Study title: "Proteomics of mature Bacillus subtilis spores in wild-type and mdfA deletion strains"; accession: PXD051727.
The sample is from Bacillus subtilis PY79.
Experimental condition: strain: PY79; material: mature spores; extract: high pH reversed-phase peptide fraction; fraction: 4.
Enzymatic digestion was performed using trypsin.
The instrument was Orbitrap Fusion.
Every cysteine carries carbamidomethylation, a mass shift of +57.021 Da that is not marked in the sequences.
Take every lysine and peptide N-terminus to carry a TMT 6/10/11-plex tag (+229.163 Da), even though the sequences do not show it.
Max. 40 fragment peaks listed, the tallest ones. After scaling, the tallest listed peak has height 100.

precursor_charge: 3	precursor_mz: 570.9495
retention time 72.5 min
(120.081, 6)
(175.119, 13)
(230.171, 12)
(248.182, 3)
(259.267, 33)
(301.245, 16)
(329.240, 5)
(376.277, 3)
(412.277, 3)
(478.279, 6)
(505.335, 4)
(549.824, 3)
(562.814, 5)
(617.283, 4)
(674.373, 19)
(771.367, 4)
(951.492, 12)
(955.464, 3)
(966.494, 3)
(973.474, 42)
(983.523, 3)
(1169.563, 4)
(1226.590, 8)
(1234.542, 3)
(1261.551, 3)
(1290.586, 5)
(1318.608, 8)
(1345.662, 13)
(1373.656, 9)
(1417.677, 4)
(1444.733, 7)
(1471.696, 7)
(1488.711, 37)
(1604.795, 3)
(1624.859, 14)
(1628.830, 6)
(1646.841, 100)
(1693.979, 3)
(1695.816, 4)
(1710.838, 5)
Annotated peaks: 175.119 is y1, 478.279 is y4, 951.492 is y9, 329.240 is b1, 1290.586 is b10, 1318.608 is y12-64, 412.277 is b2-64, 1169.563 is b9-64, 1226.590 is b10-64, 1373.656 is b11-64, 301.245 is a1, 1710.838 is prec, 120.081 is immonium F, 230.171 is cleaved tag
Candidate: VM(+15.99)FDGSSIEGFVR and a sodium ion in place of a proton (+21.982 Da), position not fixed by the fragments (40%)